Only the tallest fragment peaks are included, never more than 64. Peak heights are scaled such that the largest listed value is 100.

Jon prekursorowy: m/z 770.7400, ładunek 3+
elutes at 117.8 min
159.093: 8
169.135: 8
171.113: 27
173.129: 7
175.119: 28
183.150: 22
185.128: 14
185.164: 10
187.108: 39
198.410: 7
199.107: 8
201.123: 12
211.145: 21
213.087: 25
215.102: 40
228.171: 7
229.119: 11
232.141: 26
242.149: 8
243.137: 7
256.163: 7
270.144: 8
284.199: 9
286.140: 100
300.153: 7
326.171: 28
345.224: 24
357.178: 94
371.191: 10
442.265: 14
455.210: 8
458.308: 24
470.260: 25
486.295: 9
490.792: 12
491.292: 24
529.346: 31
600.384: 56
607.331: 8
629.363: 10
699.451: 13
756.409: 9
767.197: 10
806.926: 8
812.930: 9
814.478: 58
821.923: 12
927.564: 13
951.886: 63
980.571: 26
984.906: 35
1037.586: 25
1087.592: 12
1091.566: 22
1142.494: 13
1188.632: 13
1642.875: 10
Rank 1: DVAALPTPDLETC(+57.02)LDVAALLGR [99%]
Modified residues: carbamidomethylation on C13; Formula: C100H168N26O34S; Share of listed intensity explained: 69%; Backbone bonds with an ion: 16 of 21; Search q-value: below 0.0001; Stretches of unproven order: D1-V2, P6-T7, P8-E11
Peaks accounted for: {"286.140": "b3", "357.178": "b4", "814.478": "y8", "600.384": "y6", "215.102": "b2", "187.108": "a2", "529.346": "y5", "175.119": "y1", "326.171": "int(PDL)", "171.113": "int(VA)", "232.141": "y2", "213.087": "int(PD)", "470.260": "b5", "345.224": "y3", "458.308": "y4", "183.150": "int(LP-CO)", "211.145": "int(LP)", "185.128": "int(AL)", "442.265": "a5", "1188.632": "y11", "927.564": "y9", "699.451": "y7", "821.923": "y15 2+", "1087.592": "y10", "201.123": "int(DL-CO)", "229.119": "int(DL)", "812.930": "y15-H2O 2+", "284.199": "int(LLG)", "199.107": "int(PT)", "242.149": "int(VAA)", "256.163": "int(AAL)"}

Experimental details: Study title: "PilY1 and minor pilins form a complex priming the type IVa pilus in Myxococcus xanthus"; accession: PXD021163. Sampled organism(s): Myxococcus xanthus DK 1622. Sample conditions: strain: DK1622 derivative. The proteins had been digested by trypsin. Acquired on Q Exactive.